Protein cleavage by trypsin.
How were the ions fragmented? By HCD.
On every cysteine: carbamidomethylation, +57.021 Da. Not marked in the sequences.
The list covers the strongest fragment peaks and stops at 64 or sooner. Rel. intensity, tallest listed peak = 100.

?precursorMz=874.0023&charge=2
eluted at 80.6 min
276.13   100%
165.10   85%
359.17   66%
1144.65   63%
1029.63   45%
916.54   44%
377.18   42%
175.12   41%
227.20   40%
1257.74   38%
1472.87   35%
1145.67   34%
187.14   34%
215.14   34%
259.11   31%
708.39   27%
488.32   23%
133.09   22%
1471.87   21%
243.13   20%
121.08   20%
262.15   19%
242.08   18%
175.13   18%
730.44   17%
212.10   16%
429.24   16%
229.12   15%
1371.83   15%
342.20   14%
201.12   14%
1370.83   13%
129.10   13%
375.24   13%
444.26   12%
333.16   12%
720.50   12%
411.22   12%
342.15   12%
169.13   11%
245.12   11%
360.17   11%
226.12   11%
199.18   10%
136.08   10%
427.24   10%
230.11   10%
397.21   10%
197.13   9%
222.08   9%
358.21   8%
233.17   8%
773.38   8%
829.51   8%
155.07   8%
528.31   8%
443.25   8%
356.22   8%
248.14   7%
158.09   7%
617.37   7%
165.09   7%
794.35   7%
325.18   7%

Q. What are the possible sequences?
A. FQTLIDLSVIEILSR (firm, 99%)

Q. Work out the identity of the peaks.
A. y1 at 175.12, y2 at 262.15, y3 at 375.24, y4 at 488.32, y6 at 730.44, y7 at 829.51, y8 at 916.54, y9 at 1029.63, y10 at 1144.65, y11 at 1257.74, y12 at 1370.83, y13 at 1471.87, b2 at 276.13, b3 at 377.18, y1-NH3 at 158.09, y2-NH3 at 245.12, y3-NH3 at 358.21, b2-NH3 at 259.11, b3-H2O at 359.17, a2 at 248.14, int TL-CO at 187.14, int TL-H2O at 197.13, int LS at 201.12, int QT-H2O at 212.10, int TL at 215.14, int ID at 229.12, int QT at 230.11, int IE at 243.13, int LID at 342.20, int IEI at 356.22, int IDLS at 429.24, int TLID at 443.25, y12 isotope at 1371.83, y13 isotope at 1472.87